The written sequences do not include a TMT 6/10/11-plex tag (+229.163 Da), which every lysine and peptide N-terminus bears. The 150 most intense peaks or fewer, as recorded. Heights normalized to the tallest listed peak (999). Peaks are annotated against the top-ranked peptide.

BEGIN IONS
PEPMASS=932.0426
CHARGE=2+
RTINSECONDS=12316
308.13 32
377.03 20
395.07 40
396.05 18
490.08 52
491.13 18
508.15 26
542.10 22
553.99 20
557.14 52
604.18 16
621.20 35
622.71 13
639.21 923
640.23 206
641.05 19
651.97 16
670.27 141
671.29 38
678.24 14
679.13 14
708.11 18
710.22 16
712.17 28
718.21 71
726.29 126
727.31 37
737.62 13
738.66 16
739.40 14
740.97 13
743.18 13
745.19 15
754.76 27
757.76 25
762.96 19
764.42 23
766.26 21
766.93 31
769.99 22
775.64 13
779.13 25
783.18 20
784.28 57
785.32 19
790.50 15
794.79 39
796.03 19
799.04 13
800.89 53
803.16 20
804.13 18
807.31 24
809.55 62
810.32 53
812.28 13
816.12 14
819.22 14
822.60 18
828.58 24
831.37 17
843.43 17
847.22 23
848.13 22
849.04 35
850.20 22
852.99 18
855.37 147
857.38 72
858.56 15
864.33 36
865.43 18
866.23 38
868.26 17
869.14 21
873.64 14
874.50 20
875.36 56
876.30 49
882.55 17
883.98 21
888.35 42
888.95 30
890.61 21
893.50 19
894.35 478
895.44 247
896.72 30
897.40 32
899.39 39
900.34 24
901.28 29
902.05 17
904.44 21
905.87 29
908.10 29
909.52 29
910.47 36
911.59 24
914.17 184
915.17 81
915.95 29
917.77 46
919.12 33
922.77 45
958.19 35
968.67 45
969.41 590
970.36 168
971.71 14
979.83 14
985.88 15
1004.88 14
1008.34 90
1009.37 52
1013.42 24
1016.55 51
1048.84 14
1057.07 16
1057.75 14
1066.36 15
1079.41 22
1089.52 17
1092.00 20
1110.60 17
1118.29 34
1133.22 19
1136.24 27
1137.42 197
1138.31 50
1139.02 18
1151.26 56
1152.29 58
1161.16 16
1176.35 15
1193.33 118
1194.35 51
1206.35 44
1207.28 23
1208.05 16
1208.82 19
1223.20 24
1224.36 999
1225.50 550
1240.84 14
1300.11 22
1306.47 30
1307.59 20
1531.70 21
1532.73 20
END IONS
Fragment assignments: 1224.36 is b10 | 639.21 is y6 | 969.41 is b7 | 1225.50 is b10 iso1 | 894.35 is y9 | 895.44 is y9 iso1 | 640.23 is y6 iso1 | 1137.42 is b9 | 970.36 is b7 iso1 | 855.37 is b6 | 670.27 is b4 | 726.29 is y7 | 1193.33 is y12 | 1008.34 is y10 | 784.28 is b5 | 1009.37 is y10 iso1 | 557.14 is b3 | 1194.35 is y12 iso1 | 1138.31 is b9 iso1 | 671.29 is b4 iso1 | 727.31 is y7 iso1 | 621.20 is y6-H2O | 1306.47 is y13 | 542.10 is y5 | 1079.41 is y11 | 766.26 is b5-H2O | 1531.70 is b13 | 1532.73 is b13 iso1 | 1307.59 is y13 iso1 | 785.32 is b5 iso1
Likeliest peptide: DIVINANPASPPLSLL (very strong)
Formula: C82[13C]4H144N19[15N]O25 | Mass error: -0.5 ppm | Intensity explained: 63% | Protein's organism: Homo sapiens | Observed mass: 1862.071 Da | Residues whose order the peaks leave open: D1-V3, P8-A9, P12-L13, S14-L16

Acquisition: The sample is from Homo sapiens. Conditions of this sample: strain: WM3918; material: melanoma cells; genotype: CRKL overexpression; extract: anti-V5 immunoprecipitation; multiplexed groups: V5-tagged CRKL bait (6 replicates) and untagged CRKL control (5 replicates). Digestion enzyme: trypsin. Tandem mass spectra were obtained on Orbitrap Fusion Lumos by means of CID fragmentation. MS2 resolution: low (0.5 m/z tolerance).